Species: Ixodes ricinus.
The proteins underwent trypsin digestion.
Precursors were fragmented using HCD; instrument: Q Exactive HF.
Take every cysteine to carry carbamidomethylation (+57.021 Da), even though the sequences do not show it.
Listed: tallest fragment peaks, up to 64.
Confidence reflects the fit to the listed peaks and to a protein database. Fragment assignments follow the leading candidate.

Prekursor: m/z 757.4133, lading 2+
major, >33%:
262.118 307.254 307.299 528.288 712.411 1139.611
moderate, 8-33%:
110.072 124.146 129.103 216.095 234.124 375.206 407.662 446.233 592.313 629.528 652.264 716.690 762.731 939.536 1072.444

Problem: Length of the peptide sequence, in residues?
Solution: Its length is 13 residues.

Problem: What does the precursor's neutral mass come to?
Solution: The expression (m/z − 1.00728) × 2 evaluates to 1512.812 Da.

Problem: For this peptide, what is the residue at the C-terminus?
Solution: Arginine, written R.

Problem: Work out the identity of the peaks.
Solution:
234.12 a(2)
262.12 b(2)
375.21 b(3)
446.23 b(4)
528.29 y(4)
712.41 y(6)
939.54 y(8)
1139.61 y(10)

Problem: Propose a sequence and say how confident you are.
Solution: NFIAENLALPQQR
Confidence in the match: secure, 99%

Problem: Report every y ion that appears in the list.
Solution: y4, y6, y8 and y10.

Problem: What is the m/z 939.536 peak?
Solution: m/z 939.536: y(8), the last 8 residues (NLALPQQR), charge 1+.

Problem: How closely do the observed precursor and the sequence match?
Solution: The theoretical m/z is 757.4097, which gives an error of +4.7 ppm.